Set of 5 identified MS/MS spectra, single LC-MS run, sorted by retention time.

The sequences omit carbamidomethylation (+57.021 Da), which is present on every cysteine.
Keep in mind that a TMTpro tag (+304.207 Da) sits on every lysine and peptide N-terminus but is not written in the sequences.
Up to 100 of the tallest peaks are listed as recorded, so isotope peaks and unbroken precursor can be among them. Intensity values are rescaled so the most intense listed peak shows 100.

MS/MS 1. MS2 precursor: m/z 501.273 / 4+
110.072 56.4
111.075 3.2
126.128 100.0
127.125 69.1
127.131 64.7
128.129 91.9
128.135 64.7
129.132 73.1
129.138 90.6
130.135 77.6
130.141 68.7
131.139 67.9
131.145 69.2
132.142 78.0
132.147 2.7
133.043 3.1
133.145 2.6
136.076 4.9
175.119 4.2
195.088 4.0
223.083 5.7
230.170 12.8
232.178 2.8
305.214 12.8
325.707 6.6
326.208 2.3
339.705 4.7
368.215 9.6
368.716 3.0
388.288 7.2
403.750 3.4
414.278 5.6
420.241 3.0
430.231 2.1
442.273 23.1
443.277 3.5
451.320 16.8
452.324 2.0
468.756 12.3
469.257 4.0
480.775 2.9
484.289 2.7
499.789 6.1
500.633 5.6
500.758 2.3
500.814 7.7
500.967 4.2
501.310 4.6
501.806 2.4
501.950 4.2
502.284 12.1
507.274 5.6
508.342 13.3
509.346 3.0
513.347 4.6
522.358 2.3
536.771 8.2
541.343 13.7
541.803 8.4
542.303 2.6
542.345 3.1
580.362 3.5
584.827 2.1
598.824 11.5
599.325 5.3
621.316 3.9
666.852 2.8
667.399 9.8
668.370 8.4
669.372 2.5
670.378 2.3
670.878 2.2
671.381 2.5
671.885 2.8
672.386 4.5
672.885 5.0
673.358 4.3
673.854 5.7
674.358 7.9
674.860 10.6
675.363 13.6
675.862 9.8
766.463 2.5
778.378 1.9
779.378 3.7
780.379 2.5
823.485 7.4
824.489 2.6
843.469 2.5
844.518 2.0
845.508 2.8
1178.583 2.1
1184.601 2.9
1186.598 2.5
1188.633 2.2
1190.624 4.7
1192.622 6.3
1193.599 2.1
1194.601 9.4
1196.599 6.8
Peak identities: y1 +K at 451.320; y2 +G at 508.342; y3 +C at 668.370; b1 +D at 420.241; b3²⁺ +KD at 484.289; b4²⁺ +D at 541.803; b5²⁺ +N at 598.824; immonium H at 110.072; immonium C(cam) at 133.043; whole tag at 305.214; reporter at 126.128; reporter at 127.125; reporter at 127.131; reporter at 128.129; reporter at 128.135; reporter at 129.132; reporter at 129.138; reporter at 130.135; reporter at 130.141; reporter at 131.139; reporter at 131.145; reporter at 132.142; reporter at 132.147; reporter at 133.145; immonium H iso1 at 111.075; y1 iso1 at 452.324; y2 iso1 at 509.346; b4²⁺ iso1 at 542.303; b5²⁺ iso1 at 599.325; y3 iso1 at 669.372
Peptide: DKDDNHCGK at M+1
P(correct): 99%

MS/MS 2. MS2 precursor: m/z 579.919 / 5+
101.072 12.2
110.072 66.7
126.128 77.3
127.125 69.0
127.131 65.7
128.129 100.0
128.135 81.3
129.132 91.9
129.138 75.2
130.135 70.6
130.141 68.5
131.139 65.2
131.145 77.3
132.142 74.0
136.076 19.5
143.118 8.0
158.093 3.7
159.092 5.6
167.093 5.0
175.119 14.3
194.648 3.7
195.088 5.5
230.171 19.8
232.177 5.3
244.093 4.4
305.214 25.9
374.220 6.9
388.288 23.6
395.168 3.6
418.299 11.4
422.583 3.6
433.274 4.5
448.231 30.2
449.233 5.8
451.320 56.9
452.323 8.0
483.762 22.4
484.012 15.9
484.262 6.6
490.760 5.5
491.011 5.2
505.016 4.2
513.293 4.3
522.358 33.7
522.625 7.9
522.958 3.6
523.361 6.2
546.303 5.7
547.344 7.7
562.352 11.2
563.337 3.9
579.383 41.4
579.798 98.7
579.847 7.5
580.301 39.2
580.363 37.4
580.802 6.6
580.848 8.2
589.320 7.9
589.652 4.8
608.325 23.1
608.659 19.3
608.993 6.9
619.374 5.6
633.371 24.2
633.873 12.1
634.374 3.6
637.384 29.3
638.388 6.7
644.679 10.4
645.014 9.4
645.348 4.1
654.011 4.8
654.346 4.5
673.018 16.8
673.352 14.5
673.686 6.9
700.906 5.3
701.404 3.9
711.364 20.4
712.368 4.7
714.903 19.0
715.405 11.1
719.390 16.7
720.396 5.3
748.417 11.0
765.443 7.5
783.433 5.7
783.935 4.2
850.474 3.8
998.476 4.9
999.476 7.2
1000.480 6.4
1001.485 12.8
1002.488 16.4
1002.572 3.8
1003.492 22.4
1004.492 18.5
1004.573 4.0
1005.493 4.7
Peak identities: y1 +K at 451.320; y2 +A at 522.358; y3 +D at 637.384; y4 +Q at 765.443; b1 +L at 418.299; b2 +E at 547.344; b4 +GD at 719.390; b6²⁺ +NK at 633.371; b7²⁺ +Y at 714.903; b8²⁺ +H at 783.433; b8³⁺ at 522.625; b9³⁺ +A at 546.303; b10³⁺ +E at 589.320; b11³⁺ +G at 608.325; b12³⁺ +H at 654.011; b13³⁺ +G at 673.018; y3-H2O at 619.374; y4-NH3 at 748.417; y4-H2O²⁺ at 374.220; internal-GH-CO at 167.093; internal-GH at 195.088; internal-QD at 244.093; internal-HAEG at 395.168; immonium Q at 101.072; immonium H at 110.072; immonium Y at 136.076; whole tag at 305.214; reporter at 126.128; reporter at 127.125; reporter at 127.131; reporter at 128.129; reporter at 128.135; reporter at 129.132; reporter at 129.138; reporter at 130.135; reporter at 130.141; reporter at 131.139; reporter at 131.145; reporter at 132.142; y1 iso1 at 452.323; b8³⁺ iso1 at 522.958; y2 iso1 at 523.361; b10³⁺ iso1 at 589.652; b11³⁺ iso1 at 608.659; b11³⁺ iso2 at 608.993; b6²⁺ iso1 at 633.873; b6²⁺ iso2 at 634.374; y3 iso1 at 638.388; b12³⁺ iso1 at 654.346; b13³⁺ iso1 at 673.352; b13³⁺ iso2 at 673.686; b7²⁺ iso1 at 715.405; b4 iso1 at 720.396; b8²⁺ iso1 at 783.935
Peptide: LEGDNKYHAEGHGLQDAK at M+1
P(correct): 99%

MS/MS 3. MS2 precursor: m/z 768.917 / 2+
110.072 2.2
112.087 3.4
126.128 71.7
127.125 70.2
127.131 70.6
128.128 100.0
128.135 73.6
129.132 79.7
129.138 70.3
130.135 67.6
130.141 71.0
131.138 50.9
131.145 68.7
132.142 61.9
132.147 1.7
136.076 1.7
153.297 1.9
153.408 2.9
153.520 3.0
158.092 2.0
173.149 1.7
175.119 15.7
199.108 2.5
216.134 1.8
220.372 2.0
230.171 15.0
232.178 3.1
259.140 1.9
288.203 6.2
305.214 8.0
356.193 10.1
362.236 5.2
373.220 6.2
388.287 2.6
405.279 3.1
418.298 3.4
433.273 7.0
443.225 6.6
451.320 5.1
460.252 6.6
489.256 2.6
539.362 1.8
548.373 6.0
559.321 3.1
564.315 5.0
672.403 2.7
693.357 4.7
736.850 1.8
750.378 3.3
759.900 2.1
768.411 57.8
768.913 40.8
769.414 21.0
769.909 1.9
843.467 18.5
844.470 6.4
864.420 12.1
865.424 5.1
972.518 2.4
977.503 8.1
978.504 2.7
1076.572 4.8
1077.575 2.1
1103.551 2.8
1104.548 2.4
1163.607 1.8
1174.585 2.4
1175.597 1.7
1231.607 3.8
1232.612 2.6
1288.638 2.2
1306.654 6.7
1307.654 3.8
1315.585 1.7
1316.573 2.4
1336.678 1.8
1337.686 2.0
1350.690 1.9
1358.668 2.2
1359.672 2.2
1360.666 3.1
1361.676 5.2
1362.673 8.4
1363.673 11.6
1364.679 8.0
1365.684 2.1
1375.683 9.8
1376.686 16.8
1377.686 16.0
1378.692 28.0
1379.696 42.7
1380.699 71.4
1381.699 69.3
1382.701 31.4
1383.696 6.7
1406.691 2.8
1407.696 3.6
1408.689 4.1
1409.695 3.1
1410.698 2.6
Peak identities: y1 +R at 175.119; y3 +PT at 373.220; y4 +S at 460.252; y5 +V at 559.321; y6 +L at 672.403; y8 +GN at 843.467; y9 +E at 972.518; y10 +M at 1103.551; y11 +A at 1174.585; b1 +G at 362.236; b2 +A at 433.273; b3 +M at 564.315; b4 +E at 693.357; b5 +G at 750.378; b6 +N at 864.420; b7 +L at 977.503; b8 +V at 1076.572; b9 +S at 1163.607; y1-NH3 at 158.092; y2-NH3 at 259.140; y3-NH3 at 356.193; y4-NH3 at 443.225; a2 at 405.279; parent-NH3²⁺ at 759.900; parent²⁺ at 768.411; immonium R-NH3 at 112.087; whole tag at 305.214; reporter at 126.128; reporter at 127.125; reporter at 127.131; reporter at 128.128; reporter at 128.135; reporter at 129.132; reporter at 129.138; reporter at 130.135; reporter at 130.141; reporter at 131.138; reporter at 131.145; reporter at 132.142; reporter at 132.147; parent²⁺ iso1 at 768.913; parent²⁺ iso2 at 769.414; parent²⁺ iso3 at 769.909; y8 iso1 at 844.470; b6 iso1 at 865.424; b7 iso1 at 978.504; b8 iso1 at 1077.575; y10 iso1 at 1104.548; y11 iso1 at 1175.597
Peptide: GAMEGNLVSPTR at M+1
P(correct): 99%

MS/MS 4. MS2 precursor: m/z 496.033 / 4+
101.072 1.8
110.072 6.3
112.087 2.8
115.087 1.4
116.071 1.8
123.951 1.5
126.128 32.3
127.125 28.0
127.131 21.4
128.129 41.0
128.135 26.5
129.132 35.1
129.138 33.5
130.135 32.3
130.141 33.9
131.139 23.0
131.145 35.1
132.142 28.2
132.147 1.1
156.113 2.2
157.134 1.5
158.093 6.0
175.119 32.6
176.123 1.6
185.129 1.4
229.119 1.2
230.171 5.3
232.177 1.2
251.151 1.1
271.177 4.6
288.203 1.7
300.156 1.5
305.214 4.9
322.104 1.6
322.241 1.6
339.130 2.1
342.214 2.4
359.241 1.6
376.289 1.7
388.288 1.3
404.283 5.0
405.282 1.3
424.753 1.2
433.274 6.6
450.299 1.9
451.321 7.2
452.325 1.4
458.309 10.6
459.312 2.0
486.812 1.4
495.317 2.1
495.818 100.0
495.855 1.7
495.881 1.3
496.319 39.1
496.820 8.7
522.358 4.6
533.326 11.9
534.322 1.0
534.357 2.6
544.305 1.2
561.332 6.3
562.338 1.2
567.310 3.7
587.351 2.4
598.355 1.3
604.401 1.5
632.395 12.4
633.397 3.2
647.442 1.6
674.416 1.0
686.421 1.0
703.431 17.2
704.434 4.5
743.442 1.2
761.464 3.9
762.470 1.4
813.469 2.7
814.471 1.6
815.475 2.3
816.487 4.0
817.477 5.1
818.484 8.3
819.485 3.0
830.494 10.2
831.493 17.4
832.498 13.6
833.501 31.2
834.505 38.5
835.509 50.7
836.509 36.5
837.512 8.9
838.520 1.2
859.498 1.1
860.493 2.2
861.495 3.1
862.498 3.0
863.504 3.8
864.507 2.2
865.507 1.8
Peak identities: y1 +K at 451.321; y2 +M[Oxidation] at 598.355; y4²⁺ +HL at 424.753; b1 +Q at 433.274; b2 +Q at 561.332; b3 +I at 674.416; y2-CH4SO at 534.357; y3-CH4SO at 647.442; y4-H2O at 830.494; b2-NH3 at 544.305; immonium Q at 101.072; immonium H at 110.072; whole tag at 305.214; reporter at 126.128; reporter at 127.125; reporter at 127.131; reporter at 128.129; reporter at 128.135; reporter at 129.132; reporter at 129.138; reporter at 130.135; reporter at 130.141; reporter at 131.139; reporter at 131.145; reporter at 132.142; reporter at 132.147; y1 iso1 at 452.325; b2 iso1 at 562.338; y4-H2O iso1 at 831.493; y4-H2O iso2 at 832.498
Peptide: QQIVETEHLM[Oxidation]K at M+1
P(correct): 90%

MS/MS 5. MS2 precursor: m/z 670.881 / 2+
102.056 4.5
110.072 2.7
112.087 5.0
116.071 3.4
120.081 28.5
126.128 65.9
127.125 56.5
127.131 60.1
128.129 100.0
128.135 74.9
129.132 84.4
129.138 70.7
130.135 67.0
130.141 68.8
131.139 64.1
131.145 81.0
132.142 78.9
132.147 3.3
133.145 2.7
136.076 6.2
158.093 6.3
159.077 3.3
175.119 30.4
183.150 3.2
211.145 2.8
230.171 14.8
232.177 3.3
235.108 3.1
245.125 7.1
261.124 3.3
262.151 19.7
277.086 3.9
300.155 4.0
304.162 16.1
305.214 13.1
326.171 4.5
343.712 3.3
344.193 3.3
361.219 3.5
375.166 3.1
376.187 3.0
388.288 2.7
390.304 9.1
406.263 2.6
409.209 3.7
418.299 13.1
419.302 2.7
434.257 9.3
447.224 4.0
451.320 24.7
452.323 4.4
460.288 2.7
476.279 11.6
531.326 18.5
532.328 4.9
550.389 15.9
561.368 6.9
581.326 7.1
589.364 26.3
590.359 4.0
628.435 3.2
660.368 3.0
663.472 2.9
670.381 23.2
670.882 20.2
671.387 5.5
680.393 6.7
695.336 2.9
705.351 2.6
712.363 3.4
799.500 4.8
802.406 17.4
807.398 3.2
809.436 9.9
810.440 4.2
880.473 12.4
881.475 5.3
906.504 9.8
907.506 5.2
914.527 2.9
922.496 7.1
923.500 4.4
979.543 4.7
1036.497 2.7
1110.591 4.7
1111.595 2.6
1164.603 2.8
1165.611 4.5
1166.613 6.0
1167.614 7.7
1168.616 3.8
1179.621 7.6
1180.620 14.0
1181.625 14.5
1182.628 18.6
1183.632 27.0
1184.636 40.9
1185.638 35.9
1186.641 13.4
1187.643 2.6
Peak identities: y1 +R at 175.119; y2 +S at 262.151; y3 +V at 361.219; y4 +V at 460.288; y5 +A at 531.326; y6 +E at 660.368; y8 +FV at 906.504; b1 +E at 434.257; b2 +F at 581.326; b3 +V at 680.393; b4 +E at 809.436; b5 +A at 880.473; b6 +V at 979.543; y1-NH3 at 158.093; y2-NH3 at 245.125; y3-NH3 at 344.193; a1 at 406.263; parent²⁺ at 670.381; internal-VEA at 300.155; internal-FVE at 376.187; internal-FVEA at 447.224; immonium E at 102.056; immonium R-NH3 at 112.087; immonium F at 120.081; whole tag at 305.214; reporter at 126.128; reporter at 127.125; reporter at 127.131; reporter at 128.129; reporter at 128.135; reporter at 129.132; reporter at 129.138; reporter at 130.135; reporter at 130.141; reporter at 131.139; reporter at 131.145; reporter at 132.142; reporter at 132.147; reporter at 133.145; y5 iso1 at 532.328; parent²⁺ iso1 at 670.882; parent²⁺ iso2 at 671.387; b4 iso1 at 810.440; b5 iso1 at 881.475; y8 iso1 at 907.506
Peptide: EFVEAVVSR at M+1
P(correct): 99%
Source protein: Tropinone reductase homolog At5g06060 (At5g06060, Q9LHT0)

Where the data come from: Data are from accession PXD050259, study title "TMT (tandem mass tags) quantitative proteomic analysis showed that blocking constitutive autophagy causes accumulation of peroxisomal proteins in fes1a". The sample originates from Arabidopsis thaliana. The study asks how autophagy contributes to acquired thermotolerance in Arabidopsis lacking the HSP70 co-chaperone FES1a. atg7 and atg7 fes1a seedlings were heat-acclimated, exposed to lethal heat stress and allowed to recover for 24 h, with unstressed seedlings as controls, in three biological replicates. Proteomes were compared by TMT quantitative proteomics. The proteins were cleaved with trypsin. These are HCD spectra acquired on Q Exactive HF.